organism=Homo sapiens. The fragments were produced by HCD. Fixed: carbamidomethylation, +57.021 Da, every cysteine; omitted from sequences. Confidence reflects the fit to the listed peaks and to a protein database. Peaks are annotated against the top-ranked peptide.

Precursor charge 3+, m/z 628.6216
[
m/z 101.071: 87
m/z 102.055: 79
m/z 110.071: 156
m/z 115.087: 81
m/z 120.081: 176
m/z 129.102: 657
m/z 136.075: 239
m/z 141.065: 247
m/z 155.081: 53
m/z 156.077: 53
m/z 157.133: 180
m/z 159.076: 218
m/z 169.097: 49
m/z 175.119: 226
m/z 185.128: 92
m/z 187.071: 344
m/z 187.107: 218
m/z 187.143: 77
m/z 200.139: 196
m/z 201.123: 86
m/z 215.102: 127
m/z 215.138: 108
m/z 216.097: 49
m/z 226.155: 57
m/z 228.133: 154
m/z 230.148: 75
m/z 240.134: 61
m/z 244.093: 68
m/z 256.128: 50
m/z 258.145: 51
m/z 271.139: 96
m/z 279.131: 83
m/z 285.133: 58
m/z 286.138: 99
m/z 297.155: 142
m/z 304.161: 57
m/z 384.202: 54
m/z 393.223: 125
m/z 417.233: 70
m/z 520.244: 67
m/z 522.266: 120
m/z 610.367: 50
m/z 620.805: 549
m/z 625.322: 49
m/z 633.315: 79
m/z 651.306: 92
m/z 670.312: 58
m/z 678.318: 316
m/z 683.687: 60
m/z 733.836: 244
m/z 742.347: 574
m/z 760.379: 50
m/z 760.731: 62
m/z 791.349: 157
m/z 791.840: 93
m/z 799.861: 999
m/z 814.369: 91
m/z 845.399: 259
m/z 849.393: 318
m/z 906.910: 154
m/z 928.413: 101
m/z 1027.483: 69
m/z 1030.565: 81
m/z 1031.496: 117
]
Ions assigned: y1 175.119, y3 393.223, y4 522.266, y5 651.306, y6 814.369, y7 928.413, y8 1027.483, y10 2+ 620.805, y11 2+ 678.318, y12 2+ 742.347, y13 2+ 799.861, y14 2+ 849.393, y15 2+ 906.910, b2 187.071, b3 286.138, y12-NH3 2+ 733.836, y13-NH3 2+ 791.349, a2 159.076, a3 258.145, int. DV-CO 187.107, int. DV 215.102, int. DQ-CO 216.097, int. DQ 244.093, immonium Q 101.071, immonium E 102.055, immonium F 120.081, immonium Y 136.075
Sequence: ADVDQDGRVNYEEFAR
Posterior probability: 0.99
Chemical formula: C79H118N24O30
Monoisotopic mass: 1882.8446 Da
Share of listed intensity explained: 59%
Backbone bonds with an ion: 13 of 15
From protein: Calmodulin-like protein 5 (CALML5, Q9NZT1)
Location: 126-141
Protein's organism: Homo sapiens
Order taken from the database: G7-R8, F14-A15